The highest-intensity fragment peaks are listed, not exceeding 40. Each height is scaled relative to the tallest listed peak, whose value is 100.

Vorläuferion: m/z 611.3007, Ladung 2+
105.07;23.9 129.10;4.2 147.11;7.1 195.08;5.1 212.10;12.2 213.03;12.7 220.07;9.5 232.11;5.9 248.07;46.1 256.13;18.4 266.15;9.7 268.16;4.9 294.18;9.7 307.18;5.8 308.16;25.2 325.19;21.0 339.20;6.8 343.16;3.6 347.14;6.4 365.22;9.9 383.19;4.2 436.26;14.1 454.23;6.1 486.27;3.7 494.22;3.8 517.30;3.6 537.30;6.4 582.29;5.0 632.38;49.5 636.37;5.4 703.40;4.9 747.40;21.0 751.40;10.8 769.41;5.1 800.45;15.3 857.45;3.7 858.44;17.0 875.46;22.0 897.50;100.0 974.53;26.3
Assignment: SC[Carbamidomethyl]VQDPVAAFK
ID confidence: high
Modifications: carbamidomethylation on C2
Molecular formula: C53H84N14O17S
Calculated monoisotopic mass: 1220.5860 Da
Matched intensity: 47%
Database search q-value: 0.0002
Precursor neutral mass: 1220.587 Da
Fragment annotation: y1 (147.11), y2 (294.18), y3 (365.22), y4 (436.26), y5++ (268.16), y6 (632.38), y7 (747.40), y8 (875.46), y9 (974.53), b2 (248.07), b3 (347.14), y1-H2O (129.10), y8-H2O (857.45), y8-NH3 (858.44), a2 (220.07), internal-PVAA (339.20), internal-VQD (343.16), internal-DPVA (383.19), internal-PVAAF (486.27)

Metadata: Experimental condition: material: cells. Cleavage enzyme: trypsin. Instrument = Orbitrap Fusion Lumos.